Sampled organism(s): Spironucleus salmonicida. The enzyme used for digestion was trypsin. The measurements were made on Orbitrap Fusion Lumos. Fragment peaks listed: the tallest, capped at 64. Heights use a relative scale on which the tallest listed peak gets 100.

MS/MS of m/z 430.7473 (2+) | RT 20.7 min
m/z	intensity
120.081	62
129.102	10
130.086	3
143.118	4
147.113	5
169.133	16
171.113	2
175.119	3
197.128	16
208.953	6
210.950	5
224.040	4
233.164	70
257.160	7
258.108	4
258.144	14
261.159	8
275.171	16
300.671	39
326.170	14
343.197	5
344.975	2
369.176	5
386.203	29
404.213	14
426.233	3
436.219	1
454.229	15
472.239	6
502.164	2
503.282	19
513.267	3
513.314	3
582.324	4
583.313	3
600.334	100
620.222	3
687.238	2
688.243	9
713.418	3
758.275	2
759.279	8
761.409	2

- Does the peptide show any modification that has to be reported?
  The answer is no.

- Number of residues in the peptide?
  7 residues.

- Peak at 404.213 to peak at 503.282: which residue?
  Delta = 99.069; match: valine (V) (residue mass 99.068).

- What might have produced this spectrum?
  1. FLPVEQK (prob. 0.99)

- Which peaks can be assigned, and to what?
  147.113 (y1), 275.171 (y2), 404.213 (y3), 503.282 (y4), 600.334 (y5), 300.671 (y5^2), 713.418 (y6), 261.159 (b2), 129.102 (y1-H2O), 130.086 (y1-NH3), 257.160 (y2-H2O), 258.144 (y2-NH3), 386.203 (y3-H2O), 582.324 (y5-H2O), 583.313 (y5-NH3), 233.164 (a2), 169.133 (PV-CO internal), 197.128 (PV internal), 258.108 (EQ internal), 326.170 (PVE internal), 454.229 (PVEQ internal), 120.081 (immonium F)